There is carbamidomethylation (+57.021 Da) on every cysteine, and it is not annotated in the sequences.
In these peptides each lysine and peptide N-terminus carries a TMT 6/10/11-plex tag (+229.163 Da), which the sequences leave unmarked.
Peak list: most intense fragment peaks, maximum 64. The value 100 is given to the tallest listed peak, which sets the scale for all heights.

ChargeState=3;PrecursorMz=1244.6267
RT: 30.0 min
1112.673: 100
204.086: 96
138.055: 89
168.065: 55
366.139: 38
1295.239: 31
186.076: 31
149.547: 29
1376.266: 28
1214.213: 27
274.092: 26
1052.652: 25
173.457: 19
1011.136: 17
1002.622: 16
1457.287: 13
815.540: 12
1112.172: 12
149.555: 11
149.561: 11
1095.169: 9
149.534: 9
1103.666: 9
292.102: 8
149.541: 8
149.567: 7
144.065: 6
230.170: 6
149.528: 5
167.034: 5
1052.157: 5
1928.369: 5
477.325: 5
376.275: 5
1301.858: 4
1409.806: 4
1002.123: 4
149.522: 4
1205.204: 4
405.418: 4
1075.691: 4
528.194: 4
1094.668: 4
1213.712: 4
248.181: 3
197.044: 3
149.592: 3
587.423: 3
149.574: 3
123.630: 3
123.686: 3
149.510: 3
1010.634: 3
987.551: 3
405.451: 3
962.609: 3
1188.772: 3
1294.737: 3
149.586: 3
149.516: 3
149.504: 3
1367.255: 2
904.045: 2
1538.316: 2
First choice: KLDFIILN(+1710.60)ETK [highly likely]
Mods: an N-glycan of composition HexNAc3Hex5NeuAc1 on N8 | Chemical formula: C151[13C]12H270N21[15N]3O72 | Monoisotopic mass: 3730.8518 Da | Matched intensity: 70% | Bond coverage: 8 of 10 | Species: Homo sapiens | Observed mass: 3730.858 Da | Order taken from the database: L2-D3, N8-E9
Ion assignments: 138.055 oxonium HexNAc fragment; 144.065 oxonium HexNAc fragment; 168.065 oxonium HexNAc-2H2O; 186.076 oxonium HexNAc-H2O; 204.086 oxonium HexNAc; 230.170 tag ion; 274.092 oxonium NeuAc-H2O; 292.102 oxonium NeuAc; 366.139 oxonium HexHexNAc; 376.275 y1; 477.325 y2; 528.194 oxonium Hex2HexNAc; 587.423 b1; 815.540 b3; 962.609 b4; 1011.136 Y0 2+; 1075.691 b5; 1112.673 Y1 2+; 1188.772 b6; 1214.213 Y2 2+; 1295.239 Y3 2+; 1301.858 b7; 1376.266 Y4 2+; 1457.287 Y5 2+

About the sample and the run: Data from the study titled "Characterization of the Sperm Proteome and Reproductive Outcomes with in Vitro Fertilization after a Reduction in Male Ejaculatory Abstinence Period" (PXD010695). Taxonomy: Homo sapiens. Conditions of this sample: material: sperm from semen; clinical group: normal. The protease used was trypsin. Fragmentation was carried out by HCD, with Orbitrap Fusion as the instrument.